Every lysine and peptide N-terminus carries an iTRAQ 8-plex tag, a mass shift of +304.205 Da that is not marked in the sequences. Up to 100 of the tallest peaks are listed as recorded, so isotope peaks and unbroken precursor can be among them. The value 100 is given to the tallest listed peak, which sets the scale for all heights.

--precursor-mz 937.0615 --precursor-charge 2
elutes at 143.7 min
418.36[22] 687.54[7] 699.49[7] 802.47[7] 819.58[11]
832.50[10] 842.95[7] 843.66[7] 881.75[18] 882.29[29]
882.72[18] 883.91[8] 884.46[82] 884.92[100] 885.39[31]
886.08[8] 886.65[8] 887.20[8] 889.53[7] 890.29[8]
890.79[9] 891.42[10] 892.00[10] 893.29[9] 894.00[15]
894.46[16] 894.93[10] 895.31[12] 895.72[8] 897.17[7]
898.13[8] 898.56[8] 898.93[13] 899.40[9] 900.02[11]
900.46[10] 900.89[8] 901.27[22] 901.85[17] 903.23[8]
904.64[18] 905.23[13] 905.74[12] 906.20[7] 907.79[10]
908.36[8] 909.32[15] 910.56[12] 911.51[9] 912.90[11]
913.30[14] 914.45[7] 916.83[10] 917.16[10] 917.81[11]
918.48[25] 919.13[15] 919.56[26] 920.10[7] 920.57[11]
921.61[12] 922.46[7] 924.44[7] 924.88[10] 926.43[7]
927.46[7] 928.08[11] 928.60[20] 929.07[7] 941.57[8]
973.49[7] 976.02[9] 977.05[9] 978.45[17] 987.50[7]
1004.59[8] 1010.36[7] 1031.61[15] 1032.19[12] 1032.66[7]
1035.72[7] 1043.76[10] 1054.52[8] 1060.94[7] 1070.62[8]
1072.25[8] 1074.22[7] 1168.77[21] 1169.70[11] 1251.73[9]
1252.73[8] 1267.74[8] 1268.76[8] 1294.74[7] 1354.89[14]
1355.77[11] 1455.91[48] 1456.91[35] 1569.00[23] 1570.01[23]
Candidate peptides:
#1 ITSVNINQALNLLR (probable)
Mods: only the fixed ones | Formula: C75[13C]7H145N24[15N]O24 | Precursor mass error: -0.8 ppm | Share of listed intensity explained: 22% | Backbone bonds with an ion: 7 of 13 | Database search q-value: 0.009 | Residues whose order the peaks leave open: N7-Q8, A9-R14
Peak labels:
y6	699.49
y8 +NQ	941.57
y9 +I	1054.52
y10 +N	1168.77
y11 +V	1267.74
y12 +S	1354.89
y13 +T	1455.91
b1 +I	418.36
b5	819.58
b4-18	687.54
b5-17	802.47
b12-17	1569.00
a6	904.64
precursor-18^2	928.08
y10+i	1169.70
y12+i	1355.77
y13+i	1456.91
b12-17+i	1570.01

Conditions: organism=Mus musculus. Experimental condition: strain: Ht22; material: cells; extract: PI3K p85 immunoprecipitate; mixed channels: astrocyte conditioned media x3, cell-free media x3, blocking-peptide negative control. Proteolysis was carried out with trypsin. Instrument: Orbitrap Fusion (fragmentation by CID). Fragments were measured at unit resolution, so match them within 0.5 m/z.